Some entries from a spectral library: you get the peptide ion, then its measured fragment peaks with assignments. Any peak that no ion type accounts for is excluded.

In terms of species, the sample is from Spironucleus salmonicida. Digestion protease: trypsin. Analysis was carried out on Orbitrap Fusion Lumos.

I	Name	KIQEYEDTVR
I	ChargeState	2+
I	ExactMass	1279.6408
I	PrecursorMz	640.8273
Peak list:
175.118; I=8 y1
242.185; I=10 b2
375.234; I=29 y3
490.261; I=10 y4
511.230; I=8 y8-H2O(2+)
619.302; I=10 y5
632.314; I=28 precursor-NH3(2+)
782.364; I=49 y6
911.408; I=46 y7
1021.450; I=8 y8-H2O
1022.443; I=36 y8-NH3
1039.464; I=100 y8
1152.550; I=76 y9
Reliability: 99%